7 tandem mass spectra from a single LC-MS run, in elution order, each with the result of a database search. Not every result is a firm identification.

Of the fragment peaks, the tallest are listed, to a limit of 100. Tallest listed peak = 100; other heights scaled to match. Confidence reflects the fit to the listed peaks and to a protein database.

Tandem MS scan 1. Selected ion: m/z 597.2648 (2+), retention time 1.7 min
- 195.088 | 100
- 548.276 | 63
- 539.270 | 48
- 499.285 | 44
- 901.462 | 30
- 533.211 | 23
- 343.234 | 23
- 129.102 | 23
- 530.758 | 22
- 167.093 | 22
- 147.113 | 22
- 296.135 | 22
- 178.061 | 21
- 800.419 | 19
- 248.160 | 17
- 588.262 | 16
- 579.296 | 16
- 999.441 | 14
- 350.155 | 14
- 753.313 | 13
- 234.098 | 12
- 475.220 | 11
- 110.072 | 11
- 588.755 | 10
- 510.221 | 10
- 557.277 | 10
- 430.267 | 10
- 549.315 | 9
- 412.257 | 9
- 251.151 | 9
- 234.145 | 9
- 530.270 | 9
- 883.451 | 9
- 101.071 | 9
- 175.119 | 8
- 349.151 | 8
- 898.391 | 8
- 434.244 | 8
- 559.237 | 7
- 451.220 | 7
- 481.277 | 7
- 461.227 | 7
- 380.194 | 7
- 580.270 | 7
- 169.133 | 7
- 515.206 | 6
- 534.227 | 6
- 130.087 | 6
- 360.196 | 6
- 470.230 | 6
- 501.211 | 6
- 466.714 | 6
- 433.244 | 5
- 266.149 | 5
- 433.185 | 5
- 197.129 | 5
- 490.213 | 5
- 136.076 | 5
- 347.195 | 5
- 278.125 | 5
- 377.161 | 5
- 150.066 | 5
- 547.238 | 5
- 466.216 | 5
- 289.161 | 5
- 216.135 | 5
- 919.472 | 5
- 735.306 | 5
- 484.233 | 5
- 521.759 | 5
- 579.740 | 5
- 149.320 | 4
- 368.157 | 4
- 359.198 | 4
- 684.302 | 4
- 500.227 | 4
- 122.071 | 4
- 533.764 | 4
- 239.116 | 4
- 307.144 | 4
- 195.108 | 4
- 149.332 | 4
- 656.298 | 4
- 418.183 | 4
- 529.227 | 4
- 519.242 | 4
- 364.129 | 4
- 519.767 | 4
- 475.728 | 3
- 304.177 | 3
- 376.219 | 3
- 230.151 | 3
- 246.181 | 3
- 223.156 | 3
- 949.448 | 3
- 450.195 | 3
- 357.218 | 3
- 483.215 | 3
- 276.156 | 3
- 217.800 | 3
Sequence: GHTGGHHS(ph)PVK
Conf.: 0.98
Modifications: phosphorylation on S8
Monoisotopic mass: 1192.5139 Da
Explained intensity: 49%
From protein: Selenocysteine lyase (SCLY, Q96I15)
Order taken from the database: G1-H2, G4-H6
Peak labels:
mz,ion
195.088,b2
548.276,parent-H3PO4^2
901.462,y9-H3PO4
343.234,y3
129.102,y1-H2O
167.093,a2
147.113,y1
296.135,b3
800.419,y8-H3PO4
588.262,parent-H2O^2
999.441,y9
753.313,b8-H3PO4
475.220,b10-H3PO4^2
110.072,immonium H
588.755,parent-NH3^2
549.315,y5-H3PO4
412.257,y4-H3PO4
898.391,y8
169.133,int(PV-CO)
515.206,b10-H2O^2
130.087,y1-NH3
197.129,int(PV)
278.125,b3-H2O
377.161,b8-H3PO4^2
547.238,b6
684.302,b7
500.227,y9^2
239.116,int(HT)
656.298,a7
529.227,b6-H2O
519.242,a6
364.129,int(S(ph)PV)
519.767,y10-H3PO4^2
246.181,y2
949.448,b10-H3PO4

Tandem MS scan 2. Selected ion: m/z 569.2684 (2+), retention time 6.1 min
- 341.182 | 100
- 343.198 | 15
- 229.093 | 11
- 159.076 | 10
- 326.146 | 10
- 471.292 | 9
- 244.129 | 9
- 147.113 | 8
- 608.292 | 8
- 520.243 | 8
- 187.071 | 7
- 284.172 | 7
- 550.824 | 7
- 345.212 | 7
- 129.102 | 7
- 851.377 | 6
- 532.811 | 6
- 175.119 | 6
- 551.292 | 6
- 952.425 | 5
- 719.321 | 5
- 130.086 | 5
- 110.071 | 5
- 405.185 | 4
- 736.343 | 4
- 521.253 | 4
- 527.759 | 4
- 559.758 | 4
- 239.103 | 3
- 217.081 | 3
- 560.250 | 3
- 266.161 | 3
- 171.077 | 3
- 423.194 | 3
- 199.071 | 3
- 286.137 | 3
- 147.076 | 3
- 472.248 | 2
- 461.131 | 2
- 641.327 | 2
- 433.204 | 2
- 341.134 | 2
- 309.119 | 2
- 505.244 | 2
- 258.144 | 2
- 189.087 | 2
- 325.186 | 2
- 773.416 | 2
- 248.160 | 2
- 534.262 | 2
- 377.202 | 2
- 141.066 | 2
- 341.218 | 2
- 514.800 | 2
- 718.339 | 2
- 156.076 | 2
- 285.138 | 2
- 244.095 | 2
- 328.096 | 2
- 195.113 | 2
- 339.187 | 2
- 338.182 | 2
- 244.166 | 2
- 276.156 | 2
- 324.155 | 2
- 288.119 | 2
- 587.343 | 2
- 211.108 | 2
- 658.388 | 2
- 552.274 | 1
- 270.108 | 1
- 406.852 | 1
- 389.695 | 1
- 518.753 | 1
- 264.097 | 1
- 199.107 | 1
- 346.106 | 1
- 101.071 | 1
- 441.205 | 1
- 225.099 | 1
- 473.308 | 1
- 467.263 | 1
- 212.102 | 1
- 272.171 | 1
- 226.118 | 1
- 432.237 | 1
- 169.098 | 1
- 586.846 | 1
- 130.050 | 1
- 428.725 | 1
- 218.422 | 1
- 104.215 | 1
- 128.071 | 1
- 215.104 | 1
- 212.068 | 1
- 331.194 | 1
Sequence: ESM(ox)DANKPTK with an M+1 precursor
Conf.: 0.90
Modifications: oxidation on M3
Monoisotopic mass: 1135.5179 Da
Explained intensity: 13%
From protein: Growth arrest-specific protein 2 (GAS2, O43903)
Order taken from the database: E1-S2
Peak labels:
mz,ion
147.113,y1
345.212,y3
129.102,y1-H2O
130.086,y1-NH3
559.758,parent-H2O^2
217.081,b2
560.250,parent-NH3^2
199.071,b2-H2O
461.131,b4-H2O
189.087,a2
773.416,y7
248.160,y2
587.343,y5
658.388,y6
346.106,b3-H2O
473.308,y4

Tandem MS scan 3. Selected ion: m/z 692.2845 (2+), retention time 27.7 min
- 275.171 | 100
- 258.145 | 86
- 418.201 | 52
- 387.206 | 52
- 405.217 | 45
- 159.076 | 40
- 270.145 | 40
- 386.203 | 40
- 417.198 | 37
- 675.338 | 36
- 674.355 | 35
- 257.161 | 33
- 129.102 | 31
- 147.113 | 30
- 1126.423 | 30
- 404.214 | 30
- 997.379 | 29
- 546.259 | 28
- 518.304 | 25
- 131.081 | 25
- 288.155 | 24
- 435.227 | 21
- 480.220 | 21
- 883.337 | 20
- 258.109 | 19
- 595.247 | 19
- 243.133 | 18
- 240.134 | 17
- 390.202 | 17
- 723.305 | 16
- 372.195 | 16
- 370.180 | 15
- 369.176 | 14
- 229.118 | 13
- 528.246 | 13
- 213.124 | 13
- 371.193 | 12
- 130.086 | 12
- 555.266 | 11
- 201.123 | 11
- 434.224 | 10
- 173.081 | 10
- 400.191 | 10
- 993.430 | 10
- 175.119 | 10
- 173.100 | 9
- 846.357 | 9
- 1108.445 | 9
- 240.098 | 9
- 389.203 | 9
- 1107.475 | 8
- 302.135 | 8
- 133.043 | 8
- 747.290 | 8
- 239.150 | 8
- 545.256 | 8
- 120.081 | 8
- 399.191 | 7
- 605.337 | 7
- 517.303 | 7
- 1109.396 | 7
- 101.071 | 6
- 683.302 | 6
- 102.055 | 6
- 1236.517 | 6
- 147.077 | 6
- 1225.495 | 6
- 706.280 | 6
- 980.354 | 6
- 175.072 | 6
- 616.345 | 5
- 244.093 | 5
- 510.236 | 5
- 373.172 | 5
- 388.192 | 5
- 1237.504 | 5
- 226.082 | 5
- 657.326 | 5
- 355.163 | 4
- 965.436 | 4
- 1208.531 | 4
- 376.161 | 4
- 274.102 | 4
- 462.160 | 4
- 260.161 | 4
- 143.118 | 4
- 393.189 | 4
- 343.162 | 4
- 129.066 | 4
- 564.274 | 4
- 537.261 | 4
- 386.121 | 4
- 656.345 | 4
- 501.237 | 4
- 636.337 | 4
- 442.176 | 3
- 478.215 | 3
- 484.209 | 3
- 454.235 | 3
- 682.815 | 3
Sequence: SAVENC(cam)QDSW(diox)R
Conf.: 0.90
Modifications: carbamidomethylation on C6 and dioxidation on W10
Monoisotopic mass: 1382.5521 Da
Explained intensity: 26%
From protein: 6-phosphogluconate dehydrogenase, decarboxylating (PGD, P52209)
Order taken from the database: S1-A2
Peak labels:
mz,ion
258.145,b3
159.076,b2
1126.423,y8
997.379,y7
131.081,a2
480.220,y3
883.337,y6
595.247,y4
240.134,b3-H2O
723.305,y5
369.176,b4-H2O
175.119,y1
133.043,immonium C(cam)
1109.396,y8-NH3
101.071,immonium Q
102.055,immonium E
1225.495,y9
706.280,y5-NH3
980.354,y7-NH3
376.161,y2-NH3
393.189,y2
343.162,int(VEN)
442.176,y6^2
484.209,b5-NH3

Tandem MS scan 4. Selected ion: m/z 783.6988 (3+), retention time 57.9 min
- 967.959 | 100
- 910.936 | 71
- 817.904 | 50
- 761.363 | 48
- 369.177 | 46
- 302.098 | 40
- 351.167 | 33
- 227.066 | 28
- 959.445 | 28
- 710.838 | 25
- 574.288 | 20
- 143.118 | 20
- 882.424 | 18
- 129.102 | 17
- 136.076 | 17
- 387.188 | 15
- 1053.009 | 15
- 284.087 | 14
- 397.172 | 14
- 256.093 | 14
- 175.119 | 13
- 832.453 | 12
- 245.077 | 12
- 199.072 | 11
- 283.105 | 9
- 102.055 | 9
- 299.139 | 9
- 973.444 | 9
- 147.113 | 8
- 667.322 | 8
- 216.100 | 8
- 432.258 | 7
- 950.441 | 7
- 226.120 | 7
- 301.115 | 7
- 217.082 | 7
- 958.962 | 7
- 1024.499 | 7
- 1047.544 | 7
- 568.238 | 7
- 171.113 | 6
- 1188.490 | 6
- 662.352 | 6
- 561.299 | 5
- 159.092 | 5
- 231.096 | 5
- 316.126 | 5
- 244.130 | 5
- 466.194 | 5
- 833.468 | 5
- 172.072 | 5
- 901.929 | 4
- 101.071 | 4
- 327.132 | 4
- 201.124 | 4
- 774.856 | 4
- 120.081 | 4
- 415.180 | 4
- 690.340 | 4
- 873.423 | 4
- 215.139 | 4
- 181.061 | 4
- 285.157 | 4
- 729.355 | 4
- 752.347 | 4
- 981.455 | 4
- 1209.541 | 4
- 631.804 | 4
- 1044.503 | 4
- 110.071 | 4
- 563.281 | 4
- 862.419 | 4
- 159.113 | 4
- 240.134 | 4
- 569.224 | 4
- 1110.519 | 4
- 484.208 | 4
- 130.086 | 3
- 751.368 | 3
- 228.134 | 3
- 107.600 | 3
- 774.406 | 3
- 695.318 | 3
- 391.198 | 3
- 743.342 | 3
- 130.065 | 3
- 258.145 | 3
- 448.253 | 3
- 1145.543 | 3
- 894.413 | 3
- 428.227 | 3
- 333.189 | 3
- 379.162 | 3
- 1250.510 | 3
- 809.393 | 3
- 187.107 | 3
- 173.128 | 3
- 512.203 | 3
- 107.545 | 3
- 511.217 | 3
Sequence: EN(deam)GINGELTSADRETAEEVSAR
Conf.: 0.98
Modifications: deamidation on N2
Monoisotopic mass: 2348.0728 Da
Explained intensity: 66%
Order taken from the database: R13-A16, S20-A21
Peak labels:
mz,ion
967.959,y18^2
910.936,y17^2
817.904,y15^2
761.363,y14^2
302.098,b3
227.066,b2-H2O
959.445,y18-NH3^2
710.838,y13^2
574.288,y10^2
143.118,int(GI-CO)
882.424,y16^2
387.188,a4
1053.009,y20^2
284.087,b3-H2O
397.172,b4-H2O
175.119,y1
245.077,b2
283.105,int(NGE-H2O)
102.055,a1
667.322,y12^2
432.258,y4
301.115,int(NGE)
217.082,a2
1024.499,y19^2
568.238,b6-H2O
171.113,int(GI)
561.299,y5
231.096,int(ET)
172.072,int(NG)
901.929,y17-H2O^2
415.180,b4
690.340,y6
873.423,y16-H2O^2
215.139,int(LT)
285.157,int(GIN)
631.804,y11^2
1044.503,y20-NH3^2
159.113,int(VS-CO)
240.134,int(VSA-H2O)
569.224,b6-NH3
1110.519,y21^2
228.134,int(IN)
258.145,int(VSA)
333.189,y3
809.393,y15-NH3^2
187.107,int(VS)
512.203,b5-NH3
511.217,b5-H2O

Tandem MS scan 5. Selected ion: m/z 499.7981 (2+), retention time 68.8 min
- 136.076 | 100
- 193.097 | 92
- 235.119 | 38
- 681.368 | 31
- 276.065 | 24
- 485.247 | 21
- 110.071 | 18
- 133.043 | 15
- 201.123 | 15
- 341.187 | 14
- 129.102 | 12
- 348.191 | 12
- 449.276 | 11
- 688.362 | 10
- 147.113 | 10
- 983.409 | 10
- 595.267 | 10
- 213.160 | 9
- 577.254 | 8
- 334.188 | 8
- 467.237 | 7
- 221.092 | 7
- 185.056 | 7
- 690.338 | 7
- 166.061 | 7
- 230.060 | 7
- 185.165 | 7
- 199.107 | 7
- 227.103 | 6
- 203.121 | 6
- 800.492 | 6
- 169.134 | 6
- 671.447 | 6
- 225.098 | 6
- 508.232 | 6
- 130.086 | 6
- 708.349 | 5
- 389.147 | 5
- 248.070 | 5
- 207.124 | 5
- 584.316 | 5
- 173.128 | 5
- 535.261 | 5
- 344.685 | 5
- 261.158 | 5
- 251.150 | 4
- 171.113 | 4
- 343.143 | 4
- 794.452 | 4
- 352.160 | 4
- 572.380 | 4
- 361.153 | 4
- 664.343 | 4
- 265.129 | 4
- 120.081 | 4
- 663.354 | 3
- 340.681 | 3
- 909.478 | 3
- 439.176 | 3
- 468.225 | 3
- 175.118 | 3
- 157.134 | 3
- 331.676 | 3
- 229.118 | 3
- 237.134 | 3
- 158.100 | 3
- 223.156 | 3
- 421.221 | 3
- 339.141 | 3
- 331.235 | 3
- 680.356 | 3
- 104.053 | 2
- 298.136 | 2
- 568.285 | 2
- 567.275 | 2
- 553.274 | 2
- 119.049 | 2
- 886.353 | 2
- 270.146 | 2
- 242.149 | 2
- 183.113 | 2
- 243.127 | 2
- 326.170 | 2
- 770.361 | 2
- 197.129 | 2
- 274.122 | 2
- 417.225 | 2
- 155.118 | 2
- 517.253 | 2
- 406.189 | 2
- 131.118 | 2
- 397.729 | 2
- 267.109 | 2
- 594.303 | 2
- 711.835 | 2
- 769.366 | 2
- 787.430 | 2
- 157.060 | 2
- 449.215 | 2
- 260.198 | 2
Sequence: TPEVLQALK
Conf.: 0.90
Modifications: none
Monoisotopic mass: 997.5808 Da
Explained intensity: 9%
From protein: Arylsulfatase A (ARSA, P15289)
Specificity: one end was not made by the enzyme
Order taken from the database: L5-Q6
Peak labels:
mz,ion
129.102,y1-H2O
449.276,y8^2
147.113,y1
199.107,b2
800.492,y7
671.447,y6
130.086,y1-NH3
171.113,a2
572.380,y5
331.235,y3
260.198,y2

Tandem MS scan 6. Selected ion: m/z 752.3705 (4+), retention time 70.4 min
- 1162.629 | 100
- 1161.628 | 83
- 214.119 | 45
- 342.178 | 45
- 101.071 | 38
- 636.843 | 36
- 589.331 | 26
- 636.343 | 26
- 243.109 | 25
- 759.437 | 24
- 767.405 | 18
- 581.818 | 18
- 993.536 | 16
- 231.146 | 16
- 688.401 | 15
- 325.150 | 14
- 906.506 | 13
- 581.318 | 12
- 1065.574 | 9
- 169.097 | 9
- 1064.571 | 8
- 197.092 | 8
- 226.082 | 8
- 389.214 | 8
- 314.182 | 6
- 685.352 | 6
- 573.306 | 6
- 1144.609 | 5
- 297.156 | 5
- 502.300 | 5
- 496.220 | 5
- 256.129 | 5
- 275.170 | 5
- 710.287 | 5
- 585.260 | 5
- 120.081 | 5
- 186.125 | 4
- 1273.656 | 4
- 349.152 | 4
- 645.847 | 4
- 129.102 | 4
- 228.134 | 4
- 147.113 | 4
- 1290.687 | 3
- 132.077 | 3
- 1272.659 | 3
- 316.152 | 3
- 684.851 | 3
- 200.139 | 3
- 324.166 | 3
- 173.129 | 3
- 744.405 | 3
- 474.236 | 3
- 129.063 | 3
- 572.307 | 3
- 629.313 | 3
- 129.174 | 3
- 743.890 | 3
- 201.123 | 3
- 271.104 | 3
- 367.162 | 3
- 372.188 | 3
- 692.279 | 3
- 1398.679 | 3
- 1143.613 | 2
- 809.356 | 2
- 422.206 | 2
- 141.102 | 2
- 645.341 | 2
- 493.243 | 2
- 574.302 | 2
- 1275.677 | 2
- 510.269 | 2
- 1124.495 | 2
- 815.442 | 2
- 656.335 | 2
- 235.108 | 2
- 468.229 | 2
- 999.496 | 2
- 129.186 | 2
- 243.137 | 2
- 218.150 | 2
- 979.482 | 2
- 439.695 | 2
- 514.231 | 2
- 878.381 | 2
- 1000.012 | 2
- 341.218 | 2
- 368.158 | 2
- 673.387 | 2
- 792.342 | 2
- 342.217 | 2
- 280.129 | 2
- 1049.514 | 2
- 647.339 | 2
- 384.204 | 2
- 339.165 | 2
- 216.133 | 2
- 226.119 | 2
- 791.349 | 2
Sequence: GAHGEGNSVSLDFQNSLVSKPDPPPSQNK
Conf.: 0.90
Modifications: none
Monoisotopic mass: 3005.4479 Da
Explained intensity: 13%
From protein: Tight junction protein 1 (TJP1, Q07157)
Order taken from the database: G1-S8, S10-L11, F13-L17, V18-K20, P21-D22, P25-S26, Q27-N28
Peak labels:
mz,ion
101.071,a2
767.405,y7
389.214,y3
573.306,y5
710.287,b8
120.081,immonium F
129.102,y1-H2O
147.113,y1
372.188,y3-NH3
692.279,b8-H2O
809.356,b9
1275.677,y12-H2O
1124.495,b12
999.496,y18^2
979.482,y9
439.695,b10-H2O^2
878.381,b10-H2O
647.339,y12^2
384.204,y7^2
791.349,b9-H2O

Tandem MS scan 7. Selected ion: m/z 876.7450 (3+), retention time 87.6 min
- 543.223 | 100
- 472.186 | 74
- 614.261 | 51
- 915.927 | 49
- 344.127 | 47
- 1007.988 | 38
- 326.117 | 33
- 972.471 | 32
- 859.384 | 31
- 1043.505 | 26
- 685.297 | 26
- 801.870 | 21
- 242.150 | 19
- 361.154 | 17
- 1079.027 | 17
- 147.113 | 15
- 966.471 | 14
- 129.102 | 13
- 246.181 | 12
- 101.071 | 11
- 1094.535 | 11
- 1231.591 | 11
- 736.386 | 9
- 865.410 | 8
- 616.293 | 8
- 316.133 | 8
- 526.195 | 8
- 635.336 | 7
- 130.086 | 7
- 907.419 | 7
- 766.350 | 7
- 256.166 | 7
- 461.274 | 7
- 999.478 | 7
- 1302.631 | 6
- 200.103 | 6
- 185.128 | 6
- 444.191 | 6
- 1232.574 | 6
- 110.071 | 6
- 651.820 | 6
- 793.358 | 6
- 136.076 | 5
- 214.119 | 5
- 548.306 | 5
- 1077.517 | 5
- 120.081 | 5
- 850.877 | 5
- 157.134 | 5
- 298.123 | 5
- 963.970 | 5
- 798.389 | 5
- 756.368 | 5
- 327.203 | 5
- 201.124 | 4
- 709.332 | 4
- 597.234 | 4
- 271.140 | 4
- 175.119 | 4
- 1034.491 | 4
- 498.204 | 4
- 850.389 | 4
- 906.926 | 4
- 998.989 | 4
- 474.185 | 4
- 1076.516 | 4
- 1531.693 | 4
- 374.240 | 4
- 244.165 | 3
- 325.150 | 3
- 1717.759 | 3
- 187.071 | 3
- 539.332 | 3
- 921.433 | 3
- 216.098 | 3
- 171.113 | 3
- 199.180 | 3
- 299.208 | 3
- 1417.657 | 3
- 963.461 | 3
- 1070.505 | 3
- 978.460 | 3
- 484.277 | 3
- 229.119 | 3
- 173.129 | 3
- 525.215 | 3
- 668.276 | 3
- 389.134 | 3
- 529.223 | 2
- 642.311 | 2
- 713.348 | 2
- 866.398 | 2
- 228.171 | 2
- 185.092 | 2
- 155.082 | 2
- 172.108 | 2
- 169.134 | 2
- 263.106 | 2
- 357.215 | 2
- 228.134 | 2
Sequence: C(pyrocam)SLQAAAILDANDAHQTETSSSQVK
Conf.: 0.70
Peak labels:
mz,ion
543.223,b5
472.186,b4
614.261,b6
915.927,y17^2
344.127,b3
1007.988,y19^2
326.117,b3-H2O
972.471,y18^2
859.384,y16^2
1043.505,y20^2
685.297,b7
801.870,y15^2
242.150,int(LQ)
1079.027,y21^2
147.113,y1
966.471,y9
129.102,y1-H2O
246.181,y2
101.071,immonium Q
1094.535,y10
1231.591,y11
736.386,y7
616.293,y11^2
316.133,a3
526.195,b5-NH3
635.336,y6
130.086,y1-NH3
907.419,y17-NH3^2
766.350,y14^2
256.166,int(AAI)
461.274,y4
999.478,y19-NH3^2
1302.631,y12
200.103,int(QA)
185.128,int(AI)
444.191,a4
110.071,immonium H
651.820,y12^2
793.358,y15-NH3^2
214.119,int(AAA)
548.306,y5
850.877,y16-NH3^2
157.134,int(AI-CO)
963.970,y18-H2O^2 isotope
798.389,b8
327.203,int(AAAI)
201.124,int(SL)
709.332,y13^2
597.234,b6-NH3
271.140,int(QAA)
1034.491,y20-H2O^2
906.926,y17-H2O^2
998.989,y19-H2O^2
1076.516,y10-H2O
1531.693,y14
374.240,y3
1717.759,y16
187.071,int(DA)
216.098,int(SQ)
1417.657,y13
963.461,y18-H2O^2
1070.505,y21-NH3^2
229.119,int(LD)
173.129,int(SL-CO)
525.215,b5-H2O
668.276,b7-NH3
228.171,y2-H2O
172.108,int(QA-CO)
357.215,y3-NH3
228.134,int(QV)

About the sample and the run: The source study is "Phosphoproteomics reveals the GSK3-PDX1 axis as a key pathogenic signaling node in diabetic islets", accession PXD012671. Species in the dataset: Homo sapiens and Mus musculus. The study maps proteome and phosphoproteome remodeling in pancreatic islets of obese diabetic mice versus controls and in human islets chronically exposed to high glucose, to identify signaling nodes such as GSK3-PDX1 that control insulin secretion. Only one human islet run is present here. Experimental condition: material: pancreatic islets. The proteins underwent trypsin digestion. Acquired on Q Exactive with HCD.